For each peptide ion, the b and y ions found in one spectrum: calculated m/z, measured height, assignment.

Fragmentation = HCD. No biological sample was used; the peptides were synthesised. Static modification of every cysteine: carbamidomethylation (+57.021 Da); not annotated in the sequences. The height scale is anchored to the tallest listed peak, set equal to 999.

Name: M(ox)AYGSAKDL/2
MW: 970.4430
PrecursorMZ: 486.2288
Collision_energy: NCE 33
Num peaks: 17
132.102 213 y1
219.080 964 b2
247.129 346 y2
267.150 14 y5^2
375.224 613 y3
377.193 45 y7^2
382.143 562 b3
420.681 63 b8^2
439.165 34 b4
446.261 233 y4
526.197 21 b5
533.293 155 y5
590.314 999 y6
597.234 23 b6
753.378 684 y7
824.415 236 y8
840.356 50 b8

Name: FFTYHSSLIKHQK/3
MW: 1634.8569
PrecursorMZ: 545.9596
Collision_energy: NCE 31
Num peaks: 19
147.113 34 y1
275.171 62 y2
295.144 130 b2
396.192 38 b3
412.230 165 y3
427.266 13 y7^2
470.782 18 y8^2
539.312 394 y9^2
540.325 131 y4
620.844 196 y10^2
653.409 60 y5
671.367 999 y11^2
681.354 16 b11^2
744.902 491 y12^2
745.383 145 b12^2
766.493 19 y6
853.525 86 y7
870.378 13 b7
940.557 210 y8

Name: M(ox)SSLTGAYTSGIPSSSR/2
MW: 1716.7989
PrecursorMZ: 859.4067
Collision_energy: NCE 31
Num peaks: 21
175.119 55 y1
235.075 313 b2
262.151 30 y2
322.107 158 b3
349.183 43 y3
435.191 44 b4
436.215 32 y4
533.268 999 y5
536.238 51 b5
593.260 21 b6
664.297 54 b7
703.373 158 y7
790.405 215 y8
891.453 367 y9
1054.516 434 y10
1072.462 19 b11
1125.553 170 y11
1182.575 546 y12
1283.623 492 y13
1396.707 81 y14
1483.739 89 y15

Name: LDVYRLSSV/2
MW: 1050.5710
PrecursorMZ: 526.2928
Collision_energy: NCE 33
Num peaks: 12
118.086 133 y1
205.118 208 y2
229.118 420 b2
328.187 37 b3
561.336 167 y5
647.351 112 b5
724.399 846 y6
760.435 58 b6
823.467 999 y7
847.467 157 b7
934.499 92 b8
938.494 936 y8

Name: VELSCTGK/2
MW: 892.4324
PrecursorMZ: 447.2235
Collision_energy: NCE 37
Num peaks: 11
147.113 166 y1
204.134 483 y2
229.118 782 b2
276.626 16 y5^2
305.182 856 y3
333.168 7 y6^2
342.202 11 b3
465.213 558 y4
552.245 999 y5
665.329 887 y6
794.371 338 y7

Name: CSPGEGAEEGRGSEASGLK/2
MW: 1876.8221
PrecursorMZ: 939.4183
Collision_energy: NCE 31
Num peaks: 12
147.113 123 y1
248.070 118 b2
260.197 35 y2
317.218 57 y3
404.250 53 y4
475.287 36 y5
674.329 91 y14^2
815.887 999 y17^2
859.403 118 y18^2
961.506 57 y10
1090.549 35 y11
1347.650 111 y14

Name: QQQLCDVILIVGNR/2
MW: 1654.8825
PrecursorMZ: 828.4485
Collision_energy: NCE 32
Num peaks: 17
175.119 101 y1
257.124 273 b2
289.162 29 y2
346.183 445 y3
385.183 132 b3
445.252 554 y4
498.267 77 b4
558.336 370 y5
671.420 553 y6
784.504 538 y7
872.393 16 b7
883.572 399 y8
985.477 34 b8
998.599 483 y9
1158.630 999 y10
1271.714 527 y11
1399.773 413 y12

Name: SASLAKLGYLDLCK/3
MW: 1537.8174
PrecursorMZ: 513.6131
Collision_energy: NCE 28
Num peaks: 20
147.113 35 y1
159.076 287 b2
246.108 67 b3
307.143 73 y2
324.673 24 y5^2
420.228 107 y3
535.254 154 y4
555.305 122 y9^2
590.823 348 y10^2
647.365 156 y11^2
648.339 132 y5
690.881 999 y12^2
726.400 77 y13^2
728.430 26 b8
811.402 45 y6
868.423 247 y7
891.493 25 b9
981.507 183 y8
1109.602 26 y9
1180.639 28 y10

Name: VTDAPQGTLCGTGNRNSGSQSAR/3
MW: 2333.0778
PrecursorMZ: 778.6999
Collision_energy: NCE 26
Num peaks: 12
201.123 74 b2
316.150 168 b3
387.187 162 b4
726.324 39 y14^2
782.866 71 y15^2
833.390 39 y16^2
861.900 186 y17^2
925.930 69 y18^2
974.456 999 y19^2
1009.975 53 y20^2
1067.488 342 y21^2
1118.012 63 y22^2

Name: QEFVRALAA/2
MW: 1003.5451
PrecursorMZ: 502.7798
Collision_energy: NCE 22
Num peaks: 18
161.092 999 y2
258.108 473 b2
274.176 69 y3
345.213 32 y4
366.195 72 b6^2
374.229 142 y7^2
405.177 112 b3
422.737 345 b7^2
458.256 510 b8^2
501.314 604 y5
504.245 46 b4
600.383 315 y6
660.346 29 b5
731.383 82 b6
747.451 979 y7
844.468 248 b7
876.494 121 y8
915.505 63 b8

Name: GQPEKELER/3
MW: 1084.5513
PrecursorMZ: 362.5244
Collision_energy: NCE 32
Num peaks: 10
175.119 632 y1
186.087 439 b2
304.162 199 y2
337.695 109 y5^2
402.217 52 y6^2
417.246 420 y3
450.743 328 y7^2
546.288 601 y4
674.383 999 y5
803.426 757 y6